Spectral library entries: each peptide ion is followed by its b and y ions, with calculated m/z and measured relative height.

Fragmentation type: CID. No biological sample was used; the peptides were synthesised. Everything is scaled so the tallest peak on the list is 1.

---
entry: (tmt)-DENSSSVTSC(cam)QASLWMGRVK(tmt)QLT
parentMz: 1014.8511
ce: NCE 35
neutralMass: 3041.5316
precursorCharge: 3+
moz: [345.197, 474.240, 487.321, 515.832, 581.352, 588.283, 674.392, 675.315, 718.466, 730.934, 762.347, 774.450, 809.969, 817.534, 849.379, 873.998, 948.447, 954.013, 973.636, 997.529, 1030.657, 1048.053, 1049.495, 1097.587, 1113.510, 1136.527, 1141.103, 1161.698, 1163.044, 1184.619, 1228.135, 1285.157, 1296.557, 1341.673, 1347.777, 1349.678, 1405.702, 1424.616, 1460.861, 1462.244, 1495.653, 1547.893, 1582.685, 1618.930, 1695.769, 1881.849, 1994.051]
rel_int: [0.369, 0.290, 0.026, 0.079, 0.053, 0.290, 0.079, 0.421, 0.342, 0.132, 0.395, 0.290, 0.158, 0.342, 0.474, 0.237, 0.922, 0.526, 0.290, 0.500, 0.369, 0.553, 0.605, 0.316, 0.342, 0.158, 0.526, 0.421, 0.290, 0.500, 0.448, 0.869, 0.158, 0.263, 0.526, 1.000, 0.053, 0.132, 0.132, 0.079, 0.184, 0.211, 0.079, 0.158, 0.132, 0.053, 0.026]
assignment: ["b1", "b2", "y6^2", "y7^2", "y8^2", "b3", "y9^2", "b4", "y4", "y10^2", "b5", "y11^2", "y12^2", "y5", "b6", "y13^2", "b7", "y14^2", "y6", "y15^2", "y7", "y16^2", "b8", "y17^2", "b18^2", "b9", "y18^2", "y8", "b19^2", "y19^2", "y20^2", "y21^2", "b10", "b20^2", "y9", "y22^2", "b21^2", "b11", "y10", "b22^2", "b12", "y11", "b13", "y12", "b14", "b15", "y15"]

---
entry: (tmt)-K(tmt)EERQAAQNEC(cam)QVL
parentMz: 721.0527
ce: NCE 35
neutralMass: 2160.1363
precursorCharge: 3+
moz: [358.739, 600.859, 636.377, 700.407, 757.428, 821.949, 901.965, 965.994, 1015.528]
rel_int: [0.022, 0.130, 0.065, 0.130, 0.109, 0.261, 0.130, 1.000, 0.152]
assignment: ["b2^2", "b6^2", "b7^2", "b8^2", "b9^2", "b10^2", "b11^2", "b12^2", "b13^2"]

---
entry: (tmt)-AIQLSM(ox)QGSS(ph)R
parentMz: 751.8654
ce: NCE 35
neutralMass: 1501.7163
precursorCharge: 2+
moz: [301.207, 342.117, 414.291, 429.149, 481.194, 486.171, 542.350, 545.223, 601.765, 614.229, 655.434, 742.466, 761.265, 848.297, 889.501, 961.381, 1017.560, 1074.582, 1161.614, 1202.524, 1328.612]
rel_int: [0.170, 0.030, 0.210, 0.020, 0.010, 0.080, 0.220, 0.030, 0.020, 0.040, 1.000, 0.720, 0.020, 0.220, 0.120, 0.100, 0.180, 0.130, 0.070, 0.090, 0.020]
assignment: ["b1", "y2", "b2", "y3", "y8^2", "y4", "b3", "y9^2", "y10^2", "y5", "b4", "b5", "y6", "y7", "b6", "y8", "b7", "b8", "b9", "y10", "b10"]

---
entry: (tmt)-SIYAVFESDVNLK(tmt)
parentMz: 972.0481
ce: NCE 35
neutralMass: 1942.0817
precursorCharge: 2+
moz: [317.202, 376.276, 430.286, 452.769, 489.360, 517.290, 590.824, 593.350, 603.403, 640.358, 664.387, 675.877, 702.471, 757.409, 763.455, 817.498, 904.530, 910.524, 1033.573, 1039.566, 1126.598, 1180.641, 1241.625, 1279.710, 1340.694, 1350.747, 1454.736, 1513.810, 1567.821, 1626.894]
rel_int: [0.076, 0.544, 0.291, 0.025, 0.418, 0.051, 0.114, 0.430, 0.329, 0.038, 0.848, 0.038, 0.658, 0.152, 0.861, 0.240, 0.595, 0.456, 0.354, 0.392, 0.152, 1.000, 0.658, 0.456, 0.279, 0.253, 0.177, 0.266, 0.342, 0.038]
assignment: ["b1", "y1", "b2", "y6^2", "y2", "y7^2", "y8^2", "b3", "y3", "y9^2", "b4", "y10^2", "y4", "y11^2", "b5", "y5", "y6", "b6", "y7", "b7", "b8", "y8", "b9", "y9", "b10", "y10", "b11", "y11", "b12", "y12"]

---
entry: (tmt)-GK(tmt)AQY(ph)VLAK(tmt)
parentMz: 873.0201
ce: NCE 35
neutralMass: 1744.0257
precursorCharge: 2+
moz: [287.192, 376.276, 422.276, 447.313, 451.751, 515.780, 543.791, 560.397, 593.325, 644.450, 649.867, 659.465, 685.386, 715.487, 729.928, 843.545, 902.495, 1030.554, 1086.575, 1101.591, 1185.643, 1298.727, 1369.765, 1458.849]
rel_int: [0.100, 1.000, 0.050, 0.410, 0.460, 0.150, 0.070, 0.450, 0.120, 0.720, 0.120, 0.270, 0.360, 0.450, 0.400, 0.700, 0.120, 0.110, 0.170, 0.710, 0.200, 0.460, 0.810, 0.040]
assignment: ["b1", "y1", "b4^2", "y2", "y5^2", "y6^2", "b5^2", "y3", "b6^2", "b2", "b7^2", "y4", "b8^2", "b3", "y8^2", "b4", "y5", "y6", "b5", "y7", "b6", "b7", "b8", "y8"]